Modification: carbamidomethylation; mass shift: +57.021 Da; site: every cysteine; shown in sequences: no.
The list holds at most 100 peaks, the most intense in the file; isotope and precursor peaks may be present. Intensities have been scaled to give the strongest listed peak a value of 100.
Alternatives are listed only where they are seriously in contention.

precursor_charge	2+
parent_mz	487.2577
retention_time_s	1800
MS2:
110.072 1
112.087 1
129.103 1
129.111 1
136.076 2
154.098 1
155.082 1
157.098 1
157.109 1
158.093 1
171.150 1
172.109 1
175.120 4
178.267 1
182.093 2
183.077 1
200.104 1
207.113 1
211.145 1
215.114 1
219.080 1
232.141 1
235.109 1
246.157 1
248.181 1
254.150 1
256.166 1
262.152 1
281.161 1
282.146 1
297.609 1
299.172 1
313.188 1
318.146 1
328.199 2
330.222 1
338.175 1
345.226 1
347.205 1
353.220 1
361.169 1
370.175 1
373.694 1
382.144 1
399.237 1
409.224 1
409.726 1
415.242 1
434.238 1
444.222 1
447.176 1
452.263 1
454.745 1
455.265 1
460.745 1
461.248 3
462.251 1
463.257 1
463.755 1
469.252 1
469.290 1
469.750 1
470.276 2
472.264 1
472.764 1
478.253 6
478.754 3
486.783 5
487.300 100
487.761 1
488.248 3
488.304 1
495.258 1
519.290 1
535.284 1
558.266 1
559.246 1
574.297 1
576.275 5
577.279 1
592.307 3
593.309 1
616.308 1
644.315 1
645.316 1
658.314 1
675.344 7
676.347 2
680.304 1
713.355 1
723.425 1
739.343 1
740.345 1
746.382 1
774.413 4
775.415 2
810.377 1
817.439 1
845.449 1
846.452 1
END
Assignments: 175.120: y1, 246.157: y2, 347.205: y3, 461.248: y4, 576.275: y5, 675.344: y6, 338.175: y6++, 774.413: y7, 845.449: y8, 200.104: b2, 299.172: b3, 157.109: y1-H2O, 158.093: y1-NH3, 444.222: y4-NH3, 558.266: y5-H2O, 559.246: y5-NH3, 658.314: y6-NH3, 182.093: b2-H2O, 183.077: b2-NH3, 281.161: b3-H2O, 282.146: b3-NH3, 495.258: b5-H2O, 172.109: a2, 478.253: precursor-H2O++, 112.087: imm(R-NH3), 462.251: y4 isotope, 478.754: precursor-H2O++ isotope, 577.279: y5 isotope, 676.347: y6 isotope, 775.415: y7 isotope, 846.452: y8 isotope
Peptide candidates:
#1 QAVVDNTAR (0.99)
Modified residues: none | Formula: C39H68N14O15 | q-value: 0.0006

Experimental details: Sample source (organism): Rhizobium etli CFN 42. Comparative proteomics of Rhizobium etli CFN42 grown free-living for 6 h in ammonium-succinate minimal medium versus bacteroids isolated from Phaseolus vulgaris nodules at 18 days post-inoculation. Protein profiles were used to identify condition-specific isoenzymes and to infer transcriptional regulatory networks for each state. Sample conditions: strain: CFN42; material: free-living cells; setting: free-living culture; time: 6 h growth; medium: minimal medium with ammonium chloride and succinate. Peptides were produced with trypsin as the protease. Mass spectrometer LTQ, fragmentation HCD.